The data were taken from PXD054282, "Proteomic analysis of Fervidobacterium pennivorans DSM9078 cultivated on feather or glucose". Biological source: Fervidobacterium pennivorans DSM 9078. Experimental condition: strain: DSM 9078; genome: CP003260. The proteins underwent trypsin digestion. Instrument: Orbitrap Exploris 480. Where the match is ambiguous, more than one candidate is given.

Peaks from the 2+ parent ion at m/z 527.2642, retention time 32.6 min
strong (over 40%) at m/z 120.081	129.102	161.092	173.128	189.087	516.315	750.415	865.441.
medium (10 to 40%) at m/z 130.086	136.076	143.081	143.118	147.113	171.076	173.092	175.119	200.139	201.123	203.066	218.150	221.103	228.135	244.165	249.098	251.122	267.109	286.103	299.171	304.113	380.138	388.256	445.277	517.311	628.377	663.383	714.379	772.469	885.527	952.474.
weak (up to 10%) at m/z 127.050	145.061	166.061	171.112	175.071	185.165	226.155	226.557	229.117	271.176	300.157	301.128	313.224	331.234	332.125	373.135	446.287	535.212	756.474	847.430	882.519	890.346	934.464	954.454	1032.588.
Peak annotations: 120.081 = immonium F, 129.102 = y(1)-H2O, 130.086 = y(1)-NH3, 143.118 = internal GI-CO, 147.113 = y(1), 161.092 = a(2), 171.076 = b(2)-H2O, 171.112 = internal GI, 175.071 = internal SD-CO, 189.087 = b(2), 200.139 = y(2)-H2O, 201.123 = y(2)-NH3, 203.066 = internal SD, 218.150 = y(2), 228.135 = internal GGI, 286.103 = b(3)-H2O, 299.171 = internal AGGI, 304.113 = b(3), 313.224 = y(3)-H2O, 331.234 = y(3), 373.135 = b(4)-H2O, 388.256 = y(4), 445.277 = y(5), 516.315 = y(6), 663.383 = y(7), 750.415 = y(8), 847.430 = y(9)-H2O, 865.441 = y(9), 934.464 = y(10)-H2O, 952.474 = y(10)
Best hit: TSDSFAGGIAK
Match probability: 99%
Mods: none
Calculated mass: 1052.5138 Da
Species: Fervidobacterium pennivorans
Peptide ends: one end was not made by the enzyme
Residues the ladder does not order: none